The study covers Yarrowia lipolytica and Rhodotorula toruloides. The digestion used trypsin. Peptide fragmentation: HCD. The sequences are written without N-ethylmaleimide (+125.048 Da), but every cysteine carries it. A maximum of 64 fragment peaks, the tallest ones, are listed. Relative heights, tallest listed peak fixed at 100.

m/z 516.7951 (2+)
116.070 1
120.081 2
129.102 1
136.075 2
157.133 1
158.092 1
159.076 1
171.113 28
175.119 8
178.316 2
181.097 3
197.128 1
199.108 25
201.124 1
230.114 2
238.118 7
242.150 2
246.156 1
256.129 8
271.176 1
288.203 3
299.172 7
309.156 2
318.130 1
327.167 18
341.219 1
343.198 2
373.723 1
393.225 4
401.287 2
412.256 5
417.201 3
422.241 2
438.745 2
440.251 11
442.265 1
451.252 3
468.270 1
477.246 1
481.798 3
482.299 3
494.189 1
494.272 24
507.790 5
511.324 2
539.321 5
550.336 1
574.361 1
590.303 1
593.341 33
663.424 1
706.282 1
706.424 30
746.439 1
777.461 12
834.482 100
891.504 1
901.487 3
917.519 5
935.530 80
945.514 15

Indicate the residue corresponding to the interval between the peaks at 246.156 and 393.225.
The difference is 147.069, which corresponds to phenylalanine (F), residue mass 147.068.

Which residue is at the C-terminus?
That is arginine (R).

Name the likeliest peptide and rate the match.
PTGALVTFAR (almost certain, 99%)

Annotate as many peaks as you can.
175.12 y1 | 246.16 y2 | 393.23 y3 | 494.27 y4 | 593.34 y5 | 706.42 y6 | 777.46 y7 | 834.48 y8 | 935.53 y9 | 468.27 y9^2+ | 199.11 b2 | 256.13 b3 | 327.17 b4 | 440.25 b5 | 539.32 b6 | 158.09 y1-17 | 477.25 y4-17 | 917.52 y9-18 | 181.10 b2-18 | 238.12 b3-18 | 309.16 b4-18 | 422.24 b5-18 | 171.11 a2 | 299.17 a4 | 412.26 a5 | 511.32 a6 | 507.79 prec-18^2+ | 159.08 TG internal | 201.12 VT internal | 230.11 TGA internal | 242.15 GAL internal | 341.22 GALV internal | 343.20 TGAL internal | 120.08 F immonium

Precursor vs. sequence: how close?
Using the theoretical m/z of 516.7955, one obtains an error of -0.7 ppm.

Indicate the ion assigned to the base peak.
Assignment for m/z 834.482: y8, i.e. the last 8 residues (GALVTFAR), charge 1+.

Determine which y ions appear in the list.
y1, y2, y3, y4, y5, y6, y7, y8 and y9.